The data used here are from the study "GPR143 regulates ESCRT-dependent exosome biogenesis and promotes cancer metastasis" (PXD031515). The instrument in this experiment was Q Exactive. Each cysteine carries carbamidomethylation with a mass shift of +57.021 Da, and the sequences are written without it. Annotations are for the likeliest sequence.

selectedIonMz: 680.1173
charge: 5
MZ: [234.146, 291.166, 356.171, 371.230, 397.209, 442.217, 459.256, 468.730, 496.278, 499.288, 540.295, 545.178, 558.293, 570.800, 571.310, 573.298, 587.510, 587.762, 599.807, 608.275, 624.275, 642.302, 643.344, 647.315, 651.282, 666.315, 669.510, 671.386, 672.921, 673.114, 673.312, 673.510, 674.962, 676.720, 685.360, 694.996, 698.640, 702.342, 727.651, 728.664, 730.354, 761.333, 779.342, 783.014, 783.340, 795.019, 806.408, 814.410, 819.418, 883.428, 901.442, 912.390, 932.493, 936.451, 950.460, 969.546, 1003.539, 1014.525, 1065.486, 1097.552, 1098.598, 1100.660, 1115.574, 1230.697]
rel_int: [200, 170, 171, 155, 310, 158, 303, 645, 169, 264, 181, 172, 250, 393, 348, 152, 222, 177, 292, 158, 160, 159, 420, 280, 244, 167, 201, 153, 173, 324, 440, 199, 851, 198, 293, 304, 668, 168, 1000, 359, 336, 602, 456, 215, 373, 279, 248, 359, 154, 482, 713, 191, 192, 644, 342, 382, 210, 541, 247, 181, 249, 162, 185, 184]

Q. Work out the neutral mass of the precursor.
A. 3395.550 Da, from (m/z − 1.00728) × 5.

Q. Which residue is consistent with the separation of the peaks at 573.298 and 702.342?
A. That is a gap of 129.044, so it matches glutamate (E) (residue mass 129.043).

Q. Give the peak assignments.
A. 291.166 (y3 +SGK), 459.256 (y5 +PA), 573.298 (y6 +N), 702.342 (y7 +E), 936.451 (y9 +PH), 468.730 (y9²⁺), 647.315 (y12²⁺ +PLM[Oxidation]), 779.342 (y14²⁺ +PS[Phospho]), 608.275 (y17³⁺ +GAH), 651.282 (y18³⁺ +E), 674.962 (y19³⁺ +A), 698.640 (y20³⁺ +A), 727.651 (y21³⁺ +S), 761.333 (y22³⁺ +T), 795.019 (y23³⁺ +T), 371.230 (b3 +KEI), 499.288 (b4 +Q), 685.360 (b5 +W), 814.410 (b6 +E), 901.442 (b7 +S), 1014.525 (b8 +L), 1115.574 (b9 +T), 558.293 (b9²⁺), 1065.486 (y10-H2O), 730.354 (y14-H3PO4²⁺), 883.428 (b7-H2O), 599.807 (b10-H2O²⁺)

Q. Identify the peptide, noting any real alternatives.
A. KEIQWESLTTSAAEGAHPS[Phospho]PLM[Oxidation]PHENPASGK
How sure: very strong, 98%
Competing matches: n/a

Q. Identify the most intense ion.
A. Ion: y21³⁺. m/z: 727.651. Corresponds to the last 21 residues (SAAEGAHPSPLMPHENPASGK), charge 3+.